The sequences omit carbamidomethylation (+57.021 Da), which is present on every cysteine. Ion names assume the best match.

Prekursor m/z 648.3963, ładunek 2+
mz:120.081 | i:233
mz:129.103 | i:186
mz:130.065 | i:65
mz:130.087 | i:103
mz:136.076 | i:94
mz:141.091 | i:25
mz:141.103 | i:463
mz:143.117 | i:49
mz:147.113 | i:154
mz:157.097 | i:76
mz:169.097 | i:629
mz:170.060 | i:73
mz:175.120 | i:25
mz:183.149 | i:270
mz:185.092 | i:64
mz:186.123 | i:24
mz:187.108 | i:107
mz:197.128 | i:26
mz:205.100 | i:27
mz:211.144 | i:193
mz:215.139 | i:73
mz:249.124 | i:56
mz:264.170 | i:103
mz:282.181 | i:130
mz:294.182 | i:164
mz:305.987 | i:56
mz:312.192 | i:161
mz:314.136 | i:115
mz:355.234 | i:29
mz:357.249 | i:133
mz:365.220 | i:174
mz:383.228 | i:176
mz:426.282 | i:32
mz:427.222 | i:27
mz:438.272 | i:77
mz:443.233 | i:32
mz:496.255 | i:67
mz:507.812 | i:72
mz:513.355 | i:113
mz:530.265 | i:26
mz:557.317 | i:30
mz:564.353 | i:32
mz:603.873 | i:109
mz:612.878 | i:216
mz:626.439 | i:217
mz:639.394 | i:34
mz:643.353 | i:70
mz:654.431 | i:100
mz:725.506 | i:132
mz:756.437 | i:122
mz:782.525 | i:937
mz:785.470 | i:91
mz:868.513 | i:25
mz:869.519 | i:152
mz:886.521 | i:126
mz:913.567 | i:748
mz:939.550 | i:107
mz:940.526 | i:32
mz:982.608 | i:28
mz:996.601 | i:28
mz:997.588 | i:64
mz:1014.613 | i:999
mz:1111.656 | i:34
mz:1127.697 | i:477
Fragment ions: {"147.113": "y1+ +K", "357.249": "y3+ +PL", "513.355": "y4+ +R", "626.439": "y5+ +L", "725.506": "y6+ +V", "782.525": "y7+ +G", "913.567": "y8+ +M", "1014.613": "y9+ +T", "507.812": "y9++", "1127.697": "y10+ +L", "564.353": "y10++", "612.878": "y11++ +P", "169.097": "b2+ +AP", "282.181": "b3+ +L", "383.228": "b4+ +T", "939.550": "b9+", "129.103": "y1-H2O+", "130.087": "y1-NH3+", "996.601": "y9-H2O+", "997.588": "y9-NH3+", "603.873": "y11-H2O++", "264.170": "b3-H2O+", "365.220": "b4-H2O+", "496.255": "b5-H2O+", "141.103": "a2+", "355.234": "a4+", "639.394": "parent-H2O++", "157.097": "int GV", "183.149": "int PL-CO", "197.128": "int LT-H2O", "211.144": "int PL", "215.139": "int LT", "294.182": "int PLT-H2O", "312.192": "int PLT", "426.282": "int GVLR", "443.233": "int PLTM"}
Suggested sequence: APLTMGVLRPLK
Reliability: 99%
Precursor mass error: -1.1 ppm | Bonds covered: 10 of 11 | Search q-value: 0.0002 | Order not fixed by the main ion series: P10-L11

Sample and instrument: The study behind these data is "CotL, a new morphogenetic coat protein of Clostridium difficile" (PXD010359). organism=Clostridioides difficile 630. Sample conditions: strain: 630; material: spores; extract: total spore proteins, urea 8 M. Digestion enzyme: trypsin. The fragmentation method was HCD, and the measurements were made on Q Exactive HF.